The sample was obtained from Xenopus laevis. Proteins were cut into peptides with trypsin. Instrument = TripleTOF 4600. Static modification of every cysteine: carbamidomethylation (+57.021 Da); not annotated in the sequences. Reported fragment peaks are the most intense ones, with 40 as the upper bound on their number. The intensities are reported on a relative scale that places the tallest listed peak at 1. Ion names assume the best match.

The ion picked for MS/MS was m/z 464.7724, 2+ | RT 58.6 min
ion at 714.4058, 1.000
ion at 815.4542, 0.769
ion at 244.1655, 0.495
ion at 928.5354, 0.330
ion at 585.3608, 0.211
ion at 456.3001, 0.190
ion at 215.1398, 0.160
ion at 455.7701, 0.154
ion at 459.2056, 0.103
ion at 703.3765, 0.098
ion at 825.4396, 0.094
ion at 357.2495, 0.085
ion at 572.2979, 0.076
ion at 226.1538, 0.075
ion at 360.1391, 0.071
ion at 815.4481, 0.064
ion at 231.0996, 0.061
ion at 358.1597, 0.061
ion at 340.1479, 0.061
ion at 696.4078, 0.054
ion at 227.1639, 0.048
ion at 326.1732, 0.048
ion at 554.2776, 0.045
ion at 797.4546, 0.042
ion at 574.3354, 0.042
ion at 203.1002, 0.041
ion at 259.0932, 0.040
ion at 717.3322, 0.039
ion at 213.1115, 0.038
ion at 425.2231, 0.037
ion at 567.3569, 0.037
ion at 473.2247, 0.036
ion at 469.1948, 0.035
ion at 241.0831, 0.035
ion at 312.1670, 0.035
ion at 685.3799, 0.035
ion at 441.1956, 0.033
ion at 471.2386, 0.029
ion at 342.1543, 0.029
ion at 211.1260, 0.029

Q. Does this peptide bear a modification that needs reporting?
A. Nope.

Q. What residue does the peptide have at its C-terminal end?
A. K, lysine.

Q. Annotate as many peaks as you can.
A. 244.1655 = y2 +PK, 357.2495 = y3 +L, 585.3608 = y5 +EV, 714.4058 = y6 +E, 815.4481 = y7 +T, 215.1398 = b2 +LT, 473.2247 = b4 +EE, 572.2979 = b5 +V, 685.3799 = b6 +L, 226.1538 = y2-H2O, 567.3569 = y5-H2O, 797.4546 = y7-H2O, 326.1732 = b3-H2O, 554.2776 = b5-H2O, 455.7701 = p-H2O++, 928.5354 = p, 231.0996 = internal TE, 241.0831 = internal EE-H2O, 259.0932 = internal EE, 340.1479 = internal EEV-H2O, 358.1597 = internal EEV, 360.1391 = internal TEE, 459.2056 = internal TEEV

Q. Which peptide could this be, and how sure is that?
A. LTEEVLPK
How sure: high, 99%